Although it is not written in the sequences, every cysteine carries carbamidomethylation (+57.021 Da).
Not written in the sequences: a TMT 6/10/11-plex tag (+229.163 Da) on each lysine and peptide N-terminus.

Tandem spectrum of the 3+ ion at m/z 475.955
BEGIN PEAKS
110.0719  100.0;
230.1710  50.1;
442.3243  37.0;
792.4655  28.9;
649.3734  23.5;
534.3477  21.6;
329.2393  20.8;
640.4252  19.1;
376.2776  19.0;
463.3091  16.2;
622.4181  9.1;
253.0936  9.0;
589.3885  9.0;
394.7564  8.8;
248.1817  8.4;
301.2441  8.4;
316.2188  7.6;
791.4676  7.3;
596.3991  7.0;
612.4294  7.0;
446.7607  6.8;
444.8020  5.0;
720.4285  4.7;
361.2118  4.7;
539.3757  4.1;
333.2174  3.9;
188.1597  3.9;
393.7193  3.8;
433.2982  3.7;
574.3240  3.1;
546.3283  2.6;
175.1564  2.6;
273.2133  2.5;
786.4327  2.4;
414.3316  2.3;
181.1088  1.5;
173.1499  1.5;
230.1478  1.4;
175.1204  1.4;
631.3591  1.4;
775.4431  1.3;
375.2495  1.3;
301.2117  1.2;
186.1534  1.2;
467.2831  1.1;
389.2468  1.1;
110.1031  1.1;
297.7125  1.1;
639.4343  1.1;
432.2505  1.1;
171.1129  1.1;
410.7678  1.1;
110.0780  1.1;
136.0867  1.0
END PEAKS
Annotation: 376.2776 [y1+]; 463.3091 [y2+]; 534.3477 [y3+]; 649.3734 [y4+]; 786.4327 [y5+]; 393.7193 [y5++]; 329.2393 [b1+]; 442.3243 [b2+]; 539.3757 [b3+]; 640.4252 [b4+]; 389.2468 [b5++]; 446.7607 [b6++]; 631.3591 [y4-H2O+]; 622.4181 [b4-H2O+]; 301.2441 [a1+]; 414.3316 [a2+]; 612.4294 [a4+]; 253.0936 [int HD]; 110.0719 [H immonium]; 230.1710 [intact tag]
Best hit: VLPTHDASK (firm, 99%)
PTMs: only the fixed ones
Monoisotopic mass: 1424.8393 Da
Backbone bonds with an ion: 8 of 8
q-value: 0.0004
Protein: Filamin-A (FLNA, P21333)
Residues: 1539-1547
Species: Homo sapiens
Precursor neutral mass: 1424.843 Da

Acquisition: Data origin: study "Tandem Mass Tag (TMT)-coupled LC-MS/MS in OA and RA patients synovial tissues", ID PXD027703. Sample origin: Homo sapiens. The sample: run type: fraction series; material: synovial tissue; mixed groups: rheumatoid arthritis pools and osteoarthritis pools; extract: high pH reversed-phase peptide fraction. Protein digestion was performed with trypsin. Instrument and fragmentation method: Q Exactive, HCD.